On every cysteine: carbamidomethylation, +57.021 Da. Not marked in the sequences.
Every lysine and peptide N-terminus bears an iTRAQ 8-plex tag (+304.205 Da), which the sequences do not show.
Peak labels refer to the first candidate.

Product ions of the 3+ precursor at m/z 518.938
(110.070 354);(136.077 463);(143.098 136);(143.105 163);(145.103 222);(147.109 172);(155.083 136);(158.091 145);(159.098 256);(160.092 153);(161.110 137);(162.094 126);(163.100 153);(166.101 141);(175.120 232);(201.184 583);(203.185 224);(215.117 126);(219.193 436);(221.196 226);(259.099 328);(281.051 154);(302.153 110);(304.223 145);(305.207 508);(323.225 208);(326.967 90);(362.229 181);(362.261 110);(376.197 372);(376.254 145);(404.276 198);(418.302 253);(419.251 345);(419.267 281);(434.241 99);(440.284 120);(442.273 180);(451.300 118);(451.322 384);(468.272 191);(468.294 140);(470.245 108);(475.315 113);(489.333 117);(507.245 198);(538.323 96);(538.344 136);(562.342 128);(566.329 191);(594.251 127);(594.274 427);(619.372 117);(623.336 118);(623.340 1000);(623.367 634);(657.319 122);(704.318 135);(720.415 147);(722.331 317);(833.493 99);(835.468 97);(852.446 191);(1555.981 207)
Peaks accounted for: 175.120 y1; 160.092 y3²⁺; 376.197 y4; 507.245 y5; 594.274 y6; 722.331 y7; 419.251 b2; 566.329 b3; 623.340 b4; 720.415 b5; 833.493 b6; 158.091 y1-NH3; 215.117 y2-NH3; 302.153 y3-NH3; 704.318 y7-H2O; 538.323 a3
Ranking: {"GGFGPLQSMGSGR": 0.99}
Modified residues: only the fixed ones; Elemental formula: C59[13C]7H107N20[15N]O20S; Calculated mass: 1553.7927 Da; Matched intensity: 29%; Bond coverage: 10 of 12; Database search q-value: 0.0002; Measured neutral mass: 1553.792 Da; Order not fixed by the main ion series: G1-G2, S11-G12

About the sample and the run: Sample: Arachis hypogaea. The digesting enzyme was trypsin. Acquisition was done on TripleTOF 5600.